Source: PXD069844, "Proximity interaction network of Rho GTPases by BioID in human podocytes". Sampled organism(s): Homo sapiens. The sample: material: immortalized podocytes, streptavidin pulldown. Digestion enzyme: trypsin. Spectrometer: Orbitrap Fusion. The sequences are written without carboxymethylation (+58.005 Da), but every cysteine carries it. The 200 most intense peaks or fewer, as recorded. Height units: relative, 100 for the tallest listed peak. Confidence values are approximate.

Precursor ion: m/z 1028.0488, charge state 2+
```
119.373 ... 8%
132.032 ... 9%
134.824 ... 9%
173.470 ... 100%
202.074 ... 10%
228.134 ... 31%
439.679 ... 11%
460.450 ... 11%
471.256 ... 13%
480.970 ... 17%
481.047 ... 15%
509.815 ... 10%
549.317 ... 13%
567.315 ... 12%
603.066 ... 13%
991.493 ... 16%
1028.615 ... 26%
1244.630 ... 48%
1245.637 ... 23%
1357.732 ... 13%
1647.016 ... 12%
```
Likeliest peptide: LNLSGVNLPGVLQQGCVSAK (60%)
Annotation: 228.134 is b2 | 567.315 is b6-NH3 | 991.493 is y9 | 1244.630 is y12 | 1245.637 is y12 isotope | 1357.732 is y13